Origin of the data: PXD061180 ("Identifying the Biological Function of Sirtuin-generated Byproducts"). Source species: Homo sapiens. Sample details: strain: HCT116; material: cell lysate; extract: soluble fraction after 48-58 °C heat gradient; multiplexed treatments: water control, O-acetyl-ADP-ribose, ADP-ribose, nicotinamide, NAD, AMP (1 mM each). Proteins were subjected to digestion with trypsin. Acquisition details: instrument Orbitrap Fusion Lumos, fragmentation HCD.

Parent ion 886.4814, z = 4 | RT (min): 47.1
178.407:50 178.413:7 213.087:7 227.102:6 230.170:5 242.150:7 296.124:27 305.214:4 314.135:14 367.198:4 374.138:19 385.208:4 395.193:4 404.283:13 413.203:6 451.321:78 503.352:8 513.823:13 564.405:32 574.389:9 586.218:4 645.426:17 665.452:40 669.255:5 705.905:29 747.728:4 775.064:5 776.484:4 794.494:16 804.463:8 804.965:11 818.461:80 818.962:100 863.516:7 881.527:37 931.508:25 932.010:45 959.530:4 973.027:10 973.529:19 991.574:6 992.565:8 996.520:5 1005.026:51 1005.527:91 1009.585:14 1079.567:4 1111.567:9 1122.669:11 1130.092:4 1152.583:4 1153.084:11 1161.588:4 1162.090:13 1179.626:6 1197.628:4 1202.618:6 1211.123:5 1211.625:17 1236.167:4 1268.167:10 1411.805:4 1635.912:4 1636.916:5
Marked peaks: {"PD internal": 213.09, "EP internal": 227.10, "LQ internal": 242.15, "PDT-H2O internal": 296.12, "tag ion": 305.21, "PDT internal": 314.14, "PEM[Oxidation] internal": 374.14, "b1": 404.28, "PDTV internal": 413.20, "y1": 451.32, "b2": 503.35, "b7++": 513.82, "y2": 564.41, "b3": 574.39, "PEM[Oxidation]PD internal": 586.22, "b4": 645.43, "y3": 665.45, "b11++": 705.91, "y4-H2O": 776.48, "y4": 794.49, "b13++": 818.46, "b13++ isotope": 818.96, "y5-H2O": 863.52, "y5": 881.53, "b15++": 931.51, "b15++ isotope": 932.01, "y6-H2O": 991.57, "y6-NH3": 992.57, "b16-NH3++": 996.52, "b16++": 1005.03, "b16++ isotope": 1005.53, "y6": 1009.59, "y7": 1122.67, "b19-H2O++": 1152.58, "b19-NH3++": 1153.08, "b19++": 1161.59, "b20-NH3++": 1202.62, "b20++": 1211.12, "b13": 1635.91, "b13 isotope": 1636.92}
Leading candidate: [TMTpro]-VVAAPQRPGTEPQPEM[Oxidation]PDTVLQSETLK[TMTpro] (0.99)
Precursor mass error: +0.5 ppm
Explained intensity: 80%
Organism: Homo sapiens
Neutral mass: 3541.896 Da
Residues the ladder does not order: P5-R7, P8-E11, P12-Q13, P14-E15, P17-T19